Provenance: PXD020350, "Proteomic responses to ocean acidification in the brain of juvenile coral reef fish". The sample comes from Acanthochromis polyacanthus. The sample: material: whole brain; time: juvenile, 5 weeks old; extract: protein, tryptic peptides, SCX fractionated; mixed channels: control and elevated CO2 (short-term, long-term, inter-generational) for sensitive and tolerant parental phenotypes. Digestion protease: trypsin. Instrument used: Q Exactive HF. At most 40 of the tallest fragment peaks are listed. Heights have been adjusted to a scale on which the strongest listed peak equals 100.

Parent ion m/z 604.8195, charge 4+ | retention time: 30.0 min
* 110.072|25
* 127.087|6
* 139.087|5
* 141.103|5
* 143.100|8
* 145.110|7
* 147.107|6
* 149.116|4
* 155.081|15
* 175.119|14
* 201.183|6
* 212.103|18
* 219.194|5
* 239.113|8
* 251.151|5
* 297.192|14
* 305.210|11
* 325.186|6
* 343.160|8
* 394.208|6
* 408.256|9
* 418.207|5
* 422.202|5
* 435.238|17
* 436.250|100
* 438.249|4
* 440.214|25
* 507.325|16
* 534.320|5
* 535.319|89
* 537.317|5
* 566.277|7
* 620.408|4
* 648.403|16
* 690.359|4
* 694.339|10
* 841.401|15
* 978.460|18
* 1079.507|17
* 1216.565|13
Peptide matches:
1. (+304.21)-MVIPGGIDIHTHFQMPYR (prob. 99%)
Modifications: an iTRAQ 8-plex tag on the N-terminus; Calculated mass: 2415.2498 Da; Intensity explained: 84%; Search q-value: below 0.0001; Protein: Dihydropyrimidinase like 3 (A0A3Q1GHY4); Species: Acanthochromis polyacanthus
Labelled peaks:
* 110.072|25 imm(H)
* 127.087|6 int(PG-CO)
* 139.087|5 ?
* 141.103|5 ?
* 143.100|8 ?
* 145.110|7 ?
* 147.107|6 ?
* 149.116|4 ?
* 155.081|15 int(PG)
* 175.119|14 y1
* 201.183|6 ?
* 212.103|18 int(PGG)
* 219.194|5 ?
* 239.113|8 int(HT)
* 251.151|5 int(IH)
* 297.192|14 ?
* 305.210|11 intact tag
* 325.186|6 int(IPGG)
* 343.160|8 int(GGID)
* 394.208|6 ?
* 408.256|9 a1
* 418.207|5 y3-NH3
* 422.202|5 ?
* 435.238|17 y3
* 436.250|100 b1
* 438.249|4 ?
* 440.214|25 int(PGGID)
* 507.325|16 a2
* 534.320|5 ?
* 535.319|89 b2
* 537.317|5 ?
* 566.277|7 y4
* 620.408|4 a3
* 648.403|16 b3
* 690.359|4 ?
* 694.339|10 y5
* 841.401|15 y6
* 978.460|18 y7
* 1079.507|17 y8
* 1216.565|13 y9